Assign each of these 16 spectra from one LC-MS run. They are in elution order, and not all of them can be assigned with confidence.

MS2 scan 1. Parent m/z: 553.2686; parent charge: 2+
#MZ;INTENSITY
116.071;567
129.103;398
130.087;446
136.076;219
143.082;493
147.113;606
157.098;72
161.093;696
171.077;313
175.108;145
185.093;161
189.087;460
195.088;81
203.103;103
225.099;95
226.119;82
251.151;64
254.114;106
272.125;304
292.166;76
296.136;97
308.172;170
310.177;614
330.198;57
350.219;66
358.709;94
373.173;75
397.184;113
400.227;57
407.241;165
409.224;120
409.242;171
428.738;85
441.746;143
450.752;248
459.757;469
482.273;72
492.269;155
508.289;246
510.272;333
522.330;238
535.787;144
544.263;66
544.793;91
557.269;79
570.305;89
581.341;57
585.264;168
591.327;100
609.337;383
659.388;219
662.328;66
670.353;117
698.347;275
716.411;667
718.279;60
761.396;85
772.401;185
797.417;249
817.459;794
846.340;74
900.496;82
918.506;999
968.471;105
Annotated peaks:
ion	m/z
y1 +K	147.113
y9	968.471
b2 +HS	225.099
b7	718.279
b8 +Q	846.340
y1-H2O	129.103
y1-NH3	130.087
precursor-H2O++	544.263
Imm-Y	136.076
Top candidate: HSGSDYAQLK
P(correct): 75%
Not ruled out: another sequence or form (prob. 25%)

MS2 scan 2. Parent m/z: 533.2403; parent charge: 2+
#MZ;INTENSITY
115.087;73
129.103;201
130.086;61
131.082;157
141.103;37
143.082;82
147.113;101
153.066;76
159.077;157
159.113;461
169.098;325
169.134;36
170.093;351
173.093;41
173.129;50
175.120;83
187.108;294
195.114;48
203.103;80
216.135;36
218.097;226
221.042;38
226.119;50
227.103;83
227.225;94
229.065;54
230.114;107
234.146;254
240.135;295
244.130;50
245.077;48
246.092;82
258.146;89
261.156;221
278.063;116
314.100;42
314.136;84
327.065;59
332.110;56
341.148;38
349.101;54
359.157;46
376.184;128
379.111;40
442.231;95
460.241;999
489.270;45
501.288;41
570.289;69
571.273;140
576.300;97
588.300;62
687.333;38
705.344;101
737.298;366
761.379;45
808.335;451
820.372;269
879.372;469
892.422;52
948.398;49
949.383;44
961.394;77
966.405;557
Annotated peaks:
ion	m/z
y1 +K	147.113
y2 +S	234.146
y4 +PE	460.241
y5 +Q	588.300
y6 +C[+45.9877]	737.298
y7 +A	808.335
y8 +A	879.372
y9 +S	966.405
b2 +VS	187.108
b3 +A	258.146
y1-H2O	129.103
y1-NH3	130.086
y2-H2O	216.135
y4-H2O	442.231
y5-H2O	570.289
y5-NH3	571.273
y9-H2O	948.398
y9-NH3	949.383
b2-H2O	169.098
b3-H2O	240.135
a2	159.113
int AA-CO	115.087
int SA-CO	131.082
int AA	143.082
int SA	159.077
int AC[+45.9877]	221.042
int QP	226.119
int PE	227.103
int SAA	230.114
int C[+45.9877]Q	278.063
int PES	314.136
int AC[+45.9877]Q	349.101
int SAAC[+45.9877]	379.111
Top candidate: VSAAC[+45.9877]QPESK
P(correct): 90%

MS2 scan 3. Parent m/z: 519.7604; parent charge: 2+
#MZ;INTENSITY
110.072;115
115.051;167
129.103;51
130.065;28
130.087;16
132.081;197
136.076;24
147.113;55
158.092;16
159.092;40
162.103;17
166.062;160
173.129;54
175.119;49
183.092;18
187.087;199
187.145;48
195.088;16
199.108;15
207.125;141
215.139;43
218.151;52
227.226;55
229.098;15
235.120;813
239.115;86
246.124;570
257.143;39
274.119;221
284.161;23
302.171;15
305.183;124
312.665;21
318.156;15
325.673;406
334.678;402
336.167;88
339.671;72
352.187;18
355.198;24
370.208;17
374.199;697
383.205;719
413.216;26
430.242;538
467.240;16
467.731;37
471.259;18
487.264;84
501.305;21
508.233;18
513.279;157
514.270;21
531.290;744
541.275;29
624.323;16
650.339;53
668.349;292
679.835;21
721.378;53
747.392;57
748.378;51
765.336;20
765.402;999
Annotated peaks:
ion	m/z
y1 +R	175.119
y4 +PTG	430.242
y5 +T	531.290
y6 +H	668.349
y6++	334.678
y7 +P	765.402
y7++	383.205
b2 +SW	274.119
b4 +PH	508.233
y1-NH3	158.092
y4-NH3	413.216
y5-H2O	513.279
y5-H2O++	257.143
y6-H2O	650.339
y6-H2O++	325.673
y7-H2O	747.392
y7-NH3	748.378
y7-H2O++	374.199
y8-H2O++	467.240
y8-NH3++	467.731
a2	246.124
int TP	199.108
int PH-CO	207.125
int PH	235.120
int HT	239.115
int PHT-H2O	318.156
int PHT	336.167
Imm-H	110.072
Imm-W	159.092
Top candidate: SWPHTPTGR
P(correct): 99%

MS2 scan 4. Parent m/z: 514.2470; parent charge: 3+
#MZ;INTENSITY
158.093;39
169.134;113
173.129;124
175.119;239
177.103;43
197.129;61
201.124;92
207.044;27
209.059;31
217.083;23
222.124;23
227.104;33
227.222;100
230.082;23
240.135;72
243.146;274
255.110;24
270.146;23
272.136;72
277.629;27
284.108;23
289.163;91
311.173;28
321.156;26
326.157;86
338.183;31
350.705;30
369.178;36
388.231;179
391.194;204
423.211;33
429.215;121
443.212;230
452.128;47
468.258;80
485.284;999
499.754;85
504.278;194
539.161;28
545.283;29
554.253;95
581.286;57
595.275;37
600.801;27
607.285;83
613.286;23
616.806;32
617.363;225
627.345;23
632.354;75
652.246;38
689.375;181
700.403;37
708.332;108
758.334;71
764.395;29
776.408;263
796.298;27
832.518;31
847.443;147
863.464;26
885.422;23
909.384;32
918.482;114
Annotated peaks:
ion	m/z
y1 +R	175.119
y3 +SE	391.194
y4 +L	504.278
y5 +L	617.363
y6 +M(+15.99)	764.395
b5	613.286
y1-NH3	158.093
y6-CH4SO	700.403
y7-CH4SO	863.464
b2-H2O	240.135
b3-H2O	369.178
b5-H2O	595.275
b6-H2O	758.334
Top candidate: EKEPEYM(+15.99)LLSER with an M+1 precursor
P(correct): 90%

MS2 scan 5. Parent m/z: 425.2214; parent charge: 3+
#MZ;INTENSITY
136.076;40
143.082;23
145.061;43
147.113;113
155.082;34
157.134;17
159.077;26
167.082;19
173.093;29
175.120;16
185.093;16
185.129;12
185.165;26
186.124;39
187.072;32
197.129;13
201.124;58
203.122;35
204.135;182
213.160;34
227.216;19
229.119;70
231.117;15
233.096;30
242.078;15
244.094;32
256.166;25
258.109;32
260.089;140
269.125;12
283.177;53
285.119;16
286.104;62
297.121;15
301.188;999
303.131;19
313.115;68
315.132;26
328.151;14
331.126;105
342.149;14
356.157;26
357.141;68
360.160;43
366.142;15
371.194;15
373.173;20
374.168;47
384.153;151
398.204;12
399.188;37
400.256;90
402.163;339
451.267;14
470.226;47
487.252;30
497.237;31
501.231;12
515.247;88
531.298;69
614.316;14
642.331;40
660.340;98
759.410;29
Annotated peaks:
ion	m/z
y1 +K	147.113
y2 +G	204.135
y3 +P	301.188
y4 +V	400.256
y5 +M	531.298
y6 +E	660.340
y7 +V	759.410
b2 +SG	145.061
b3 +D	260.089
b4 +A	331.126
b5 +A	402.163
b6 +I	515.247
b7 +V	614.316
y2-H2O	186.124
y3-H2O	283.177
y6-H2O	642.331
b3-H2O	242.078
b4-H2O	313.115
b5-H2O	384.153
b6-H2O	497.237
a4	303.131
a5	374.168
a6	487.252
int AA	143.082
int PG	155.082
int AI-CO	157.134
int DA-CO	159.077
int AI	185.129
int IV-CO	185.165
int DA	187.072
int VP	197.129
int VE-CO	201.124
int MV-CO	203.122
int IV	213.160
int VE	229.119
int MV	231.117
int GDA	244.094
int AAI	256.166
int DAA	258.109
int GDAA	315.132
int VEM-H2O	342.149
int VEM	360.160
int DAAI	371.194
Top candidate: SGDAAIVEMVPGK
P(correct): 98%

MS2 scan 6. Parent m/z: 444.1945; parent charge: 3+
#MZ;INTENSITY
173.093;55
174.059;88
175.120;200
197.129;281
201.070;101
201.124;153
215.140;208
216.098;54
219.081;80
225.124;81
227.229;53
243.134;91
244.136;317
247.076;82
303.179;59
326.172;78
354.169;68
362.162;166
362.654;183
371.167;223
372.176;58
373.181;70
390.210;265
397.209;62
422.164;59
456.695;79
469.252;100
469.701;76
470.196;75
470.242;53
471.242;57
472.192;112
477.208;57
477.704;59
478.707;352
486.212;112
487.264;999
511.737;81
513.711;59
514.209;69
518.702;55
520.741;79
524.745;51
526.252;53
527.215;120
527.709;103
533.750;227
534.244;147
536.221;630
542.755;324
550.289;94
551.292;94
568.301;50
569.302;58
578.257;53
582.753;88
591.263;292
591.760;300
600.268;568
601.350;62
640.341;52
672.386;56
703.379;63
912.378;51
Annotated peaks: -
Top candidate: unidentified

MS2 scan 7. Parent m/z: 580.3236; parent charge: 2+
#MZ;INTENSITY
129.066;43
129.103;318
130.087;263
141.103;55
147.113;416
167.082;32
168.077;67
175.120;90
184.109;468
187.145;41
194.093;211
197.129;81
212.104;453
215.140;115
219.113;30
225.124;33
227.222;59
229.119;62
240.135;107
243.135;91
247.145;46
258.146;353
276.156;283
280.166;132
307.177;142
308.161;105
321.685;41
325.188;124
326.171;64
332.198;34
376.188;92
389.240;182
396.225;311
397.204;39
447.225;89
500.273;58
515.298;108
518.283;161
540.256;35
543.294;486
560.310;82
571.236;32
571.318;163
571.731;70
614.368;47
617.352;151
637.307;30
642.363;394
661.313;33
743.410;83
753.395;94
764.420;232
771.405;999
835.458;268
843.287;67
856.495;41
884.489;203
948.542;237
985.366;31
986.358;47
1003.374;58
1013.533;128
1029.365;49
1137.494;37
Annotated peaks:
ion	m/z
y1 +K	147.113
y2 +E	276.156
y3 +I	389.240
y4 +E	518.283
y5 +V	617.352
y6 +F	764.420
y7 +A	835.458
y8 +L	948.542
b2 +QT(-18.01)	212.104
b3 +L	325.188
b4 +A	396.225
b5 +F	543.294
b6 +V	642.363
b7 +E	771.405
b8 +I	884.489
b9 +E	1013.533
y1-H2O	129.103
y1-NH3	130.087
y2-H2O	258.146
y4-H2O	500.273
b2-H2O	194.093
b3-H2O	307.177
b3-NH3	308.161
b7-H2O	753.395
a2	184.109
a5	515.298
a6	614.368
a7	743.410
a8	856.495
precursor-H2O++	571.318
int T(-18.01)L	197.129
int EI-CO	215.140
int AF	219.113
int EI-H2O	225.124
int VE	229.119
int EI	243.135
int FV	247.145
int LAF	332.198
int FVE	376.188
int AFVE	447.225
Top candidate: QT(-18.01)LAFVEIEK
P(correct): 90%

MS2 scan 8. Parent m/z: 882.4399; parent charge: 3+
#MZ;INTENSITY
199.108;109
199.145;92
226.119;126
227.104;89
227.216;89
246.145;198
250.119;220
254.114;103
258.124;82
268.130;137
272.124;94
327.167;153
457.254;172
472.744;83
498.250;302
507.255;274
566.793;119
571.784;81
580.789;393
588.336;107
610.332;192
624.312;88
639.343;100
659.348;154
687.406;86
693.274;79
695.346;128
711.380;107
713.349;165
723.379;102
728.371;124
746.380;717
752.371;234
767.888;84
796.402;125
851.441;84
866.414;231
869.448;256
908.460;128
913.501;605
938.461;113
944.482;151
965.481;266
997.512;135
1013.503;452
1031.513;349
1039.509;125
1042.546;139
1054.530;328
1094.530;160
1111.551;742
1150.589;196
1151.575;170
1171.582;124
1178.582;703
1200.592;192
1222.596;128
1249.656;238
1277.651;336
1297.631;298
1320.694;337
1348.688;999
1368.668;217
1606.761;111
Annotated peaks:
ion	m/z
y5	588.336
y6 +V	687.406
y8 +PE	913.501
y8++	457.254
y9 +E	1042.546
y10 +E	1171.582
b2 +VV	199.145
b7	713.349
b9 +PQ	938.461
b10 +T	1039.509
Top candidate: VVN(+0.98)GVNEPQTPSSYEEPEVQEALK with an M+1 precursor
P(correct): 65%
Not ruled out: VVNGVN(+0.98)EPQTPSSYEEPEVQEALK with an M+1 precursor (prob. 25%)

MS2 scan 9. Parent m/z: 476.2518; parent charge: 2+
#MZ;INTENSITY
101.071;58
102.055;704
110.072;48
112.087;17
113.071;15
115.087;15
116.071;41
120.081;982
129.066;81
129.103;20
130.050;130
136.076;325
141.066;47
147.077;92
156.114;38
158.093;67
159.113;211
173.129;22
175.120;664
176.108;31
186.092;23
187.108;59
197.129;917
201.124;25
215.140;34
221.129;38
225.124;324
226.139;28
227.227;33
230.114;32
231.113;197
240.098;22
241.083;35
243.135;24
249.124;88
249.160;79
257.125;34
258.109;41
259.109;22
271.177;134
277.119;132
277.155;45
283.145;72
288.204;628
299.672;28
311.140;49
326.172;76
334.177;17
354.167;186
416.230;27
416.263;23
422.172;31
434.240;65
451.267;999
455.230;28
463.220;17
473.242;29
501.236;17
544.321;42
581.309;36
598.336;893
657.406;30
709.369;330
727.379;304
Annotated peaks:
ion	m/z
y1 +R	175.120
y2 +L	288.204
y3 +Y	451.267
y4 +F	598.336
y4++	299.672
y5 +E	727.379
b2 +E(-18.01)L	225.124
b3 +E	354.167
b4 +F	501.236
y1-NH3	158.093
y2-NH3	271.177
y3-NH3	434.240
y4-NH3	581.309
y5-H2O	709.369
a2	197.129
a3	326.172
a4	473.242
int LE-CO	215.140
int LE	243.135
int EF-CO	249.124
int YL-CO	249.160
int EF-H2O	259.109
int EF	277.119
int YL	277.155
int FY-CO	283.145
int FY	311.140
Imm-E	102.055
Imm-R-NH3	112.087
Imm-F	120.081
Imm-Y	136.076
Top candidate: E(-18.01)LEFYLR
P(correct): 50%
Not ruled out: ELE(-18.01)FYLR (prob. 40%)
These differ only in where the modification sits.

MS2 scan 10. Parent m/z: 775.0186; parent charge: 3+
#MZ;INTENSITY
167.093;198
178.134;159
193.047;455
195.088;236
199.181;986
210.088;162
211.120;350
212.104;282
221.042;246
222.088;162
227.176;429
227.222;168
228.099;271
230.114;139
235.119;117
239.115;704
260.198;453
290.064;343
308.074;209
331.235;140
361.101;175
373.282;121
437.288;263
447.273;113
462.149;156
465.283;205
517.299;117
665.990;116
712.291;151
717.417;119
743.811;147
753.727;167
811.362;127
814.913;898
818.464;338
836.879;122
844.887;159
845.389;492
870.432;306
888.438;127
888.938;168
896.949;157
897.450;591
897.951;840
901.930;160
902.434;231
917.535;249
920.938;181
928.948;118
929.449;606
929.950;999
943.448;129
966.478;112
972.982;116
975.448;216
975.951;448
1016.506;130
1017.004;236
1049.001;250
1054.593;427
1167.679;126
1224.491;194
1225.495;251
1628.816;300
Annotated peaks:
ion	m/z
y2 +LK	260.198
y3 +A	331.235
y5 +GE	517.299
y7 +SL	717.417
y8 +T	818.464
y9 +V	917.535
y10 +H	1054.593
y11 +L	1167.679
y15	1628.816
y15++	814.913
y18++ +STQ	972.982
b2 +AC[+45.9877]	221.042
b3 +S	308.074
y16-NH3++	870.432
b3-H2O	290.064
b4-H2O	361.101
a2	193.047
int QPC[+45.9877]S	462.149
int PC[+45.9877]SQLH	712.291
Top candidate: AC[+45.9877]SASTQPC[+45.9877]SQLHVTSLGEALK
P(correct): 90%

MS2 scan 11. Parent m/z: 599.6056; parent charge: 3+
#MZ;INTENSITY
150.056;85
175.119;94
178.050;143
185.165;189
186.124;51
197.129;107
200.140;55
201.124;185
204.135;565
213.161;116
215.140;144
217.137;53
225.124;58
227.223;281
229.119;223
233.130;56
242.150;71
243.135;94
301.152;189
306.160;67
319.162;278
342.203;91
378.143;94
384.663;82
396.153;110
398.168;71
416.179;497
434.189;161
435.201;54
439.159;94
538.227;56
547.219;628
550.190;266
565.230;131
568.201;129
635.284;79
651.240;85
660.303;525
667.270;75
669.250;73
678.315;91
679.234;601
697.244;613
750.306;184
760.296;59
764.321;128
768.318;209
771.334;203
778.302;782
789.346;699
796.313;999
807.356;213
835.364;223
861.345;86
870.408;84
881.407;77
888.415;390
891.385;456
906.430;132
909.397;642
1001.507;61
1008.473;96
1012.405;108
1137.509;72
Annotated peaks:
ion	m/z
y2 +GK	204.135
y3 +N(-17.03)	301.152
y4 +D	416.179
y5 +M	547.219
y6 +L	660.303
y7 +E	789.346
y8 +V	888.415
y9 +L	1001.507
b3 +EEH	396.153
b5 +GD	568.201
b6 +E	697.244
b7 +V	796.313
b8 +L	909.397
b9 +V	1008.473
b10 +E	1137.509
y2-H2O	186.124
y4-H2O	398.168
y7-H2O	771.334
y8-H2O	870.408
b3-H2O	378.143
b5-H2O	550.190
b6-H2O	679.234
b7-H2O	778.302
b8-H2O	891.385
a6	669.250
a7	768.318
a8	881.407
int VL-CO	185.165
int EV-CO	201.124
int VL	213.161
int EL-CO	215.140
int EL-H2O	225.124
int EV	229.119
int EL	243.135
int EVL	342.203
int EHGD	439.159
Top candidate: EEHGDEVLVELMDN(-17.03)GK
P(correct): 75%
Not ruled out: another sequence or form (prob. 25%)

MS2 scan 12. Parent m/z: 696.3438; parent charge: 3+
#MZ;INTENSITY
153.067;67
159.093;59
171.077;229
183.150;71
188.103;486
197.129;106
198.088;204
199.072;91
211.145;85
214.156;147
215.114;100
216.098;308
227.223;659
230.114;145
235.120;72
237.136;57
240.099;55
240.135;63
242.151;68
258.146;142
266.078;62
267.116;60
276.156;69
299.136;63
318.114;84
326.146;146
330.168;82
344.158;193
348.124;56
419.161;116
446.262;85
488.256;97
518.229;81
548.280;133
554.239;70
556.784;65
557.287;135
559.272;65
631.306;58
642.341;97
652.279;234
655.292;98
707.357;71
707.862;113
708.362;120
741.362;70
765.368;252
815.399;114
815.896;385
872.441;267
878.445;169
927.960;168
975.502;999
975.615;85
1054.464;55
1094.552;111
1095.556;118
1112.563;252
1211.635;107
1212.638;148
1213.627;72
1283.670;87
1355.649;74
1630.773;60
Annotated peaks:
ion	m/z
y2 +EK	276.156
y4 +GL	446.262
y6 +GC[+45.9877]	652.279
y7 +L	765.368
y8 +L	878.445
y9 +P	975.502
y9++	488.256
y10 +H	1112.563
y10++	556.784
y11 +V	1211.635
y13++ +MA	707.357
y15++ +TD	815.399
b2 +NT	216.098
b3 +Q	344.158
y2-H2O	258.146
y10-H2O	1094.552
b2-H2O	198.088
b2-NH3	199.072
b3-H2O	326.146
a2	188.103
int PL-CO	183.150
int PL	211.145
int QL-CO	214.156
int TQ	230.114
int HP	235.120
int VH	237.136
int QL	242.151
int DMA	318.114
int LTD	330.168
int TDM	348.124
int TDMA	419.161
y10++ iso1	557.287
y13++ iso1	707.862
y13++ iso2	708.362
y15++ iso1	815.896
y10-H2O iso1	1095.556
y11 iso1	1212.638
Top candidate: NTQLTDMAVHPLLGC[+45.9877]GLEK with an M+1 precursor
P(correct): 90%

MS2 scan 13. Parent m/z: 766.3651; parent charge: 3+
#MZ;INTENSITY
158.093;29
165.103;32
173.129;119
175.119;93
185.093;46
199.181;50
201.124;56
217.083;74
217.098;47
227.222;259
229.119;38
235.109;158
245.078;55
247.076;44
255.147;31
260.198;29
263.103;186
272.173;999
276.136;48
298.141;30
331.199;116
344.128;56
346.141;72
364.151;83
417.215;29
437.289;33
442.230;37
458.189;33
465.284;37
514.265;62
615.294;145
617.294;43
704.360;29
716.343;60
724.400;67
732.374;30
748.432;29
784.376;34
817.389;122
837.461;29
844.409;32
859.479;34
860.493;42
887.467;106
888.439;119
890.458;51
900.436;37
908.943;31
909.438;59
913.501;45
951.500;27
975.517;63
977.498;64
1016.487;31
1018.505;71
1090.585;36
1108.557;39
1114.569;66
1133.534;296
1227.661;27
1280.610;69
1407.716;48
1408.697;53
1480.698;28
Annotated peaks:
ion	m/z
y1 +R	175.119
y2 +P	272.173
y5 +PMD	615.294
y6 +T	716.343
y7 +T	817.389
y9 +QA	1016.487
b2 +DE	245.078
b4 +LR	514.265
b6 +PL	724.400
b7 +Y	887.467
b8 +M	1018.505
b9 +D	1133.534
b10 +F	1280.610
y1-NH3	158.093
y2-NH3	255.147
a2	217.083
int DF-CO	235.109
int MD	247.076
int DF	263.103
int FQ	276.136
int PMD	344.128
Top candidate: DELRPLYMDFQATTPMDPR with an M+1 precursor
P(correct): 99%

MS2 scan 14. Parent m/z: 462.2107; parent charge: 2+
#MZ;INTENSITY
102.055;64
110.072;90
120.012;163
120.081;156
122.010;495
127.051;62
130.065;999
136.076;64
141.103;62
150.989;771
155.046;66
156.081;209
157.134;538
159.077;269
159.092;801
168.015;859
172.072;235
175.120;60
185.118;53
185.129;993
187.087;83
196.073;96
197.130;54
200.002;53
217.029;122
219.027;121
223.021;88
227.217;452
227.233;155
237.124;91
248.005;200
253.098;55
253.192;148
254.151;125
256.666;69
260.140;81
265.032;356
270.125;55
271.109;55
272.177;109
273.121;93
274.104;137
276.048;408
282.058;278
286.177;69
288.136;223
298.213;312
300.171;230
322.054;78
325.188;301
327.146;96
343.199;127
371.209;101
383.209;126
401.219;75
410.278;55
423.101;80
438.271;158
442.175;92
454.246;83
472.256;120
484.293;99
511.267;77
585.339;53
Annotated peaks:
ion	m/z
y1 +C[+45.9877]	168.015
y2 +N	282.058
b2 +IA	185.129
b3 +I	298.213
b4 +W	484.293
b5 +T	585.339
y2-NH3	265.032
y3-NH3	322.054
y4-NH3	423.101
a2	157.134
int TGN	273.121
int AIW	371.209
int IWT-H2O	383.209
int IWT	401.219
int AIWT	472.256
Imm-W	159.092
Top candidate: IAIWTGNC[+45.9877]
P(correct): 85%
Not ruled out: another sequence or form (prob. 15%)

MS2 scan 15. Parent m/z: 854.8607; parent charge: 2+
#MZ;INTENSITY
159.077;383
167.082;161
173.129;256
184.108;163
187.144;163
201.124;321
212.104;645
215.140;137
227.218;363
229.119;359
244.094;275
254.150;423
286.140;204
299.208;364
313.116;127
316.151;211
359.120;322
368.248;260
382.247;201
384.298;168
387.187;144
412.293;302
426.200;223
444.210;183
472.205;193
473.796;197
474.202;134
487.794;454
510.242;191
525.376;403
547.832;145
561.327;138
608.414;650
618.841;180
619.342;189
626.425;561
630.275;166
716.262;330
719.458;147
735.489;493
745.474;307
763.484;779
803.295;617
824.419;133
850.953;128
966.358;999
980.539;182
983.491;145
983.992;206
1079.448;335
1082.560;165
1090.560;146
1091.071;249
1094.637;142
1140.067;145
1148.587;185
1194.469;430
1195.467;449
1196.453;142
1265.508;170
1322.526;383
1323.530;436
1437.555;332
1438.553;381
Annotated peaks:
ion	m/z
y4	510.242
y6 +GC[+45.9877]	716.262
y7 +S	803.295
y8 +Y	966.358
y9 +I	1079.448
y10 +D	1194.469
y11 +A	1265.508
y12 +G	1322.526
y13 +N[+0.9840]	1437.555
b2 +AS	159.077
b4 +LN[+0.9840]	387.187
b5 +G	444.210
b7 +AD	630.275
b3-H2O	254.150
b5-H2O	426.200
int N[+0.9840]GA	244.094
int LN[+0.9840]G	286.140
int SLN[+0.9840]	316.151
int N[+0.9840]GAD	359.120
y10 iso1	1195.467
y12 iso1	1323.530
y13 iso1	1438.553
Top candidate: ASLN[+0.9840]GADIYSGC[+45.9877]C[+45.9877]TLK
P(correct): 90%

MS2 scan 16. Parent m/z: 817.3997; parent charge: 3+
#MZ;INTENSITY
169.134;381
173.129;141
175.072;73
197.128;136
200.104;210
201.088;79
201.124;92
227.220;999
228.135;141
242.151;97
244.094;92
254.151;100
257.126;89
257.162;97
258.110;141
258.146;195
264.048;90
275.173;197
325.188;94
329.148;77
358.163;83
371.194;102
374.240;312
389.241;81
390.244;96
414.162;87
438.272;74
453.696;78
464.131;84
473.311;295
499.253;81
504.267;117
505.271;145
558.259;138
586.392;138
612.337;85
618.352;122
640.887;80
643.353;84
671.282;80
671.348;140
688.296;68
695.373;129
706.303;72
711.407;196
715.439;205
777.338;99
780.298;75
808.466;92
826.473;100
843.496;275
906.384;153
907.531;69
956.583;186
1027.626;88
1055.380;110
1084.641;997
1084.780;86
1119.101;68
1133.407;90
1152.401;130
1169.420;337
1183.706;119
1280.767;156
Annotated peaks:
ion	m/z
y2 +QK	275.173
y3 +V	374.240
y4 +V	473.311
y5 +L	586.392
y6 +E	715.439
y7 +Q	843.496
y8 +L	956.583
y9 +A	1027.626
y10 +G	1084.641
y11 +V	1183.706
y12 +P	1280.767
y12++	640.887
b2 +SS	175.072
b7	706.303
b8 +A	777.338
b9 +E	906.384
b10 +C[+45.9877]	1055.380
b11 +N	1169.420
y2-H2O	257.162
y2-NH3	258.146
y7-NH3	826.473
b3-H2O	244.094
b7-H2O	688.296
b11-NH3	1152.401
int PV-CO	169.134
int PV	197.128
int QA	200.104
int AE	201.088
int VQ	228.135
int LQ	242.151
int PVG	254.151
int QQ	257.126
int QE	258.110
int C[+45.9877]N	264.048
int PVGA	325.188
int QAE	329.148
int LQE	371.194
int PVGAL	438.272
int AEC[+45.9877]N	464.131
Top candidate: SSSSTQQAEC[+45.9877]NPVGALQELVVQK with an M+1 precursor
P(correct): 90%

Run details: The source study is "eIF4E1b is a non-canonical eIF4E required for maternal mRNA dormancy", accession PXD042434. The sample was sourced from Danio rerio. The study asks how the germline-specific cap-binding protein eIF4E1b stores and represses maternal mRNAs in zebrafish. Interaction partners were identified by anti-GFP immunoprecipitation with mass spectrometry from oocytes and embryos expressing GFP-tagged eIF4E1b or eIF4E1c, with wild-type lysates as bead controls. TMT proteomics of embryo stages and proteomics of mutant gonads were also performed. Proteolytic enzyme: trypsin. Fragmentation mode: HCD.